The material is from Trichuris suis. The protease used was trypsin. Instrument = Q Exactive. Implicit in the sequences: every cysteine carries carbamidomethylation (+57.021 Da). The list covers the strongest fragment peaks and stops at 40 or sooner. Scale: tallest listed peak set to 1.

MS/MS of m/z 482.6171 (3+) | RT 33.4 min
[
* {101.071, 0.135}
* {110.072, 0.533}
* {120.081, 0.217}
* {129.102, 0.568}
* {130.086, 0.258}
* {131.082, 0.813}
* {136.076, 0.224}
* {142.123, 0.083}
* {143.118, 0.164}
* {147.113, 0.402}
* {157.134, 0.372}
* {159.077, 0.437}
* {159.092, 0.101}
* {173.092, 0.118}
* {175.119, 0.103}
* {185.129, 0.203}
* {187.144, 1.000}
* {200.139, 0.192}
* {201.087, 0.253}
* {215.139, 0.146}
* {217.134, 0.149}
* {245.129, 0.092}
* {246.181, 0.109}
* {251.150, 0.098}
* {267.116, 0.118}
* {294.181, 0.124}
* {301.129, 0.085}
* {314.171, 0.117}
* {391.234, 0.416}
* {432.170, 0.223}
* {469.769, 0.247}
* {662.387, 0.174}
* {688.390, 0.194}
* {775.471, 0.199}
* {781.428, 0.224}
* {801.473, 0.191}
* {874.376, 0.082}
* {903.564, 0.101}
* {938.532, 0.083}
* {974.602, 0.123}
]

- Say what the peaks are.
  120.08 (imm(F)); 129.10 (y1-18); 130.09 (y1-17); 131.08 (a2); 147.11 (y1); 159.08 (b2); 294.18 (y2); 314.17 (int AEI); 391.23 (y3); 662.39 (y6); 775.47 (y7); 903.56 (y8); 974.60 (y9)

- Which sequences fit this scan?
    SAAEIAKLTGLPFK (almost certain)

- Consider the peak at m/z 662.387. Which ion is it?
  That peak, m/z 662.387, is y6: the last 6 residues (TGLPFK), charge 1+.

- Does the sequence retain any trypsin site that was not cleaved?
  1 missed, following K7.

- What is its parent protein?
  fumarate hydratase (M513_11547, A0A085LRI7), residues 1374 to 1387 (other genes whose proteins hold it: 1).